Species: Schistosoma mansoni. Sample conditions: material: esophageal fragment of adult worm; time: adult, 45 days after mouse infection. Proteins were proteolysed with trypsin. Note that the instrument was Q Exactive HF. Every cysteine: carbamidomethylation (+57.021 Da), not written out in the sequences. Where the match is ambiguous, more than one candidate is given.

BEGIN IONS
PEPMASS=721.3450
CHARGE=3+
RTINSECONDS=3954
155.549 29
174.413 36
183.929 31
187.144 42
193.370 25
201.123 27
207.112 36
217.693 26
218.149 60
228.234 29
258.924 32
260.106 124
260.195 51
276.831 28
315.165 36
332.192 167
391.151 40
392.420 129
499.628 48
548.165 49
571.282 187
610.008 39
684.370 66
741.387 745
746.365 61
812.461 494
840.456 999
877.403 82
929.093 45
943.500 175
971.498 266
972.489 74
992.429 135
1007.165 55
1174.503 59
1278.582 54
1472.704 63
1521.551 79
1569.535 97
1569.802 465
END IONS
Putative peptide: RLEGDIGVMQADMDDAINAK, probability 99%
PTMs: none
Precursor error: -0.5 ppm
Measured neutral mass: 2161.013 Da
What each peak is: {"y2": 218.149, "y3": 332.192, "y7": 746.365, "y8": 877.403, "y9": 992.429, "b5": 571.282, "b6": 684.370, "b7": 741.387, "b8": 840.456, "b9": 971.498, "y2-NH3": 201.123, "y3-NH3": 315.165, "y11-NH3": 1174.503, "a8": 812.461, "a9": 943.500, "MQ internal": 260.106}